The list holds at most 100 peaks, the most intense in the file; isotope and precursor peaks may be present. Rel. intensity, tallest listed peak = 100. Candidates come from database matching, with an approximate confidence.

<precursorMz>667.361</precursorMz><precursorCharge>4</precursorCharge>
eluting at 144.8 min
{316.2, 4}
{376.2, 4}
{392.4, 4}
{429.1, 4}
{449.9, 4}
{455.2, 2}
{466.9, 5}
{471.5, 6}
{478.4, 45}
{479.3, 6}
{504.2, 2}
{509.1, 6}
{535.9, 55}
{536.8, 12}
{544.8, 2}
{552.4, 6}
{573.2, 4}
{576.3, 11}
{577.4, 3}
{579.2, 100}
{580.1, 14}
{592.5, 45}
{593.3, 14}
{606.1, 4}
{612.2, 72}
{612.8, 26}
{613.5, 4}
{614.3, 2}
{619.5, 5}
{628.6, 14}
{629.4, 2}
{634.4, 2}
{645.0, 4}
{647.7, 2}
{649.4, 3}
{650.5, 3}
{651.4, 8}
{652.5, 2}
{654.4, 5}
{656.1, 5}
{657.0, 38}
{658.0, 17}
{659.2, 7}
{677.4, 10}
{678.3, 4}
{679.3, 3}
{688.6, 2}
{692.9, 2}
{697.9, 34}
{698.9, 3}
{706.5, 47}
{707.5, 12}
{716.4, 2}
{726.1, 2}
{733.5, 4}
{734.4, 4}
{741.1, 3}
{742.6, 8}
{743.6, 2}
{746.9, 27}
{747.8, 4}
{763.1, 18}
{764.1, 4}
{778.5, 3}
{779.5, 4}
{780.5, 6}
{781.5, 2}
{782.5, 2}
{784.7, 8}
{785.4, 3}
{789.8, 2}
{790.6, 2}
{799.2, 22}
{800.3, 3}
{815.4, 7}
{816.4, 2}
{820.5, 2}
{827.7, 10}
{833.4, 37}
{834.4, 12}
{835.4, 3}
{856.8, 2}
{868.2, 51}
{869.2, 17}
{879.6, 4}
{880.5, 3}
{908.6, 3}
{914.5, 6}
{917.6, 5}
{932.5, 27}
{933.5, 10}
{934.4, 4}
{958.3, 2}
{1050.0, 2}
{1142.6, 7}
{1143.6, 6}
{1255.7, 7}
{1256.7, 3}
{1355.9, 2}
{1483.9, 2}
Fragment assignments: 376.2 [y1 +K(tmt)], 478.4 [y7++], 535.9 [y8++ +D], 592.5 [y9++ +L], 657.0 [y10++ +E], 706.5 [y11++ +V], 763.1 [y12++ +L], 868.2 [y14++ +PI], 579.2 [y14+++], 917.6 [y15++ +V], 612.2 [y15+++], 697.9 [y18+++ +TGV], 746.9 [y19+++ +F], 827.7 [y21+++ +EL], 316.2 [b3 +GEE], 429.1 [b4 +L], 576.3 [b5 +F], 677.4 [b6 +T], 833.4 [b8 +GV], 932.5 [b9 +V], 1142.6 [b11 +PI], 1255.7 [b12 +L], 628.6 [b12++], 1483.9 [b14 +VE], 742.6 [b14++], 799.2 [b15++ +L], 552.4 [y3-H2O], 815.4 [b8-H2O], 914.5 [b9-H2O], 577.4 [b5 isotope], 678.3 [b6 isotope], 816.4 [b8-H2O isotope], 834.4 [b8 isotope], 933.5 [b9 isotope], 1143.6 [b11 isotope], 1256.7 [b12 isotope]
Peptide call: GEELFTGVVPILVELDGDVNGHK(tmt) [99%]
Formula: C117[13C]4H193N28[15N]O38
Calculated monoisotopic mass: 2665.4166 Da
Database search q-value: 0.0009
Organism: Aequorea victoria
Order not shown by the fragments: G1-E2, G7-V8, P10-I11, G17-H22

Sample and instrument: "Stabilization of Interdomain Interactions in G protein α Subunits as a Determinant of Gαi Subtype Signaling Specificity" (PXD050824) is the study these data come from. Sample organism: Homo sapiens. The proteins underwent trypsin digestion. For these measurements the instrument was Orbitrap Fusion and fragmentation was done by CID. Fragments were measured at unit resolution, so match them within 0.5 m/z.